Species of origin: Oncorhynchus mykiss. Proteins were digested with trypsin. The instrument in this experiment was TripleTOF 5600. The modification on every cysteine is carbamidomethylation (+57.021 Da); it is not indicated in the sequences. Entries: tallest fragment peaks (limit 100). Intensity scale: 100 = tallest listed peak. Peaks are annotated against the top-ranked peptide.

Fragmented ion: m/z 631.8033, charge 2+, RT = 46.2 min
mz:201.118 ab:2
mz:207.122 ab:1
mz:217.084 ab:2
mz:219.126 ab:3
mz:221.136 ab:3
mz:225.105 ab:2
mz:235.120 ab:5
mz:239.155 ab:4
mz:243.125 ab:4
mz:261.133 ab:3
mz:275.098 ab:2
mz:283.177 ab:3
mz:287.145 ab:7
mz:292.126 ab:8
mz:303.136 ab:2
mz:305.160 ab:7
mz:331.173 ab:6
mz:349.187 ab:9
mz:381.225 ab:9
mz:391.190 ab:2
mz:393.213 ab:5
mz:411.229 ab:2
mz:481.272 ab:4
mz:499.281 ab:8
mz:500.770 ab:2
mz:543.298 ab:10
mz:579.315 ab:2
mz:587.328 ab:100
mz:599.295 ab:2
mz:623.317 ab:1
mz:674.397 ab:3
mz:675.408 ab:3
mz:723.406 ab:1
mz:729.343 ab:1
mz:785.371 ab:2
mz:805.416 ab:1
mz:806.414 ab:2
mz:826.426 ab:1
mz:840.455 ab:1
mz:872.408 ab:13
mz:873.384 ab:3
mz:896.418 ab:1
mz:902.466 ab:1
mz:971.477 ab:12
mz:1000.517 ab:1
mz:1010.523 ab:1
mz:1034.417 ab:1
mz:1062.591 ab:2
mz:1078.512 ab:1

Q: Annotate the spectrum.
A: y3 = 381.225; y5 = 599.295; y6 = 785.371; y7 = 872.408; y8 = 971.477; b2 = 292.126; b2-NH3 = 275.098

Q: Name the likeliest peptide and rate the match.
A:
1. YQVSWSMPHK: 0.99

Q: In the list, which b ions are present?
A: b2.

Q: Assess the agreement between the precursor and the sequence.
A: Taking 631.8030 as the calculated m/z, the error equals +0.5 ppm.

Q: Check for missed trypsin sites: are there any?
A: There are none.

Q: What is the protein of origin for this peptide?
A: Translocon-associated protein subunit delta (SSRD, C1BGI5), residues 80 to 89 (shared; other genes: 3).